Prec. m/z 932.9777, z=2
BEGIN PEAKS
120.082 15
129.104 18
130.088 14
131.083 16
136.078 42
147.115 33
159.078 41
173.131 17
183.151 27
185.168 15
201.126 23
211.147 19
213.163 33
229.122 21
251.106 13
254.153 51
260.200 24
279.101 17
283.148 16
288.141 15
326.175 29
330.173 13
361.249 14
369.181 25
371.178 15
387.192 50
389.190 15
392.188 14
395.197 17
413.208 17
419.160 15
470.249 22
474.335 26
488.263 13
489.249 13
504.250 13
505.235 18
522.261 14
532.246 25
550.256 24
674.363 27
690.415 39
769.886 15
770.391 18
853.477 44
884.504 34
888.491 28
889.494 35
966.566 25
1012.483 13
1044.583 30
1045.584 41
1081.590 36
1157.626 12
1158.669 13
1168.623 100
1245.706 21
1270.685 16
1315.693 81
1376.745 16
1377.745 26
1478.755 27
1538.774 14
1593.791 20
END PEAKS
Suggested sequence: GTLDYFSDLYSETLIK (confidence 98%)
Modified residues: none
Molecular formula: C86H129N17O29
Precursor error: +14.3 ppm
Bonds covered: 12 of 15
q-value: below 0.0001
Stretches of unproven order: G1-T2, S11-E12, T13-L14
Peak annotations:
ion	m/z
y1	147.115
y2	260.200
y4	474.335
y6	690.415
y7	853.477
y8	966.566
y9	1081.590
y10	1168.623
y11	1315.693
y12	1478.755
y13	1593.791
b2	159.078
b4	387.192
b5	550.256
b9	1012.483
y1-H2O	129.104
y1-NH3	130.088
b3-H2O	254.153
b4-H2O	369.181
b5-H2O	532.246
a2	131.083
a5	522.261
internal-LD	229.122
internal-YS	251.106
internal-DY	279.101
internal-TLD	330.173
internal-LDY	392.188
Imm-F	120.082
Imm-Y	136.078
Looks chimeric with: SIMGVMSLGVGQGADVTIK, 2+, precursor 932.00. Ions: b2 201.126, y3 361.249, b4 389.190, b5 488.263, y9 888.491, y11 1044.583

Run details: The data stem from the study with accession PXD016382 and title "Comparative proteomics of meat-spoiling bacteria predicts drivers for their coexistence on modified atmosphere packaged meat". Sample conditions: material: bacterial cells; medium: meat simulation medium; time: exponential growth phase. The protease here was trypsin. MS/MS on Q Exactive HF-X, fragmentation by HCD.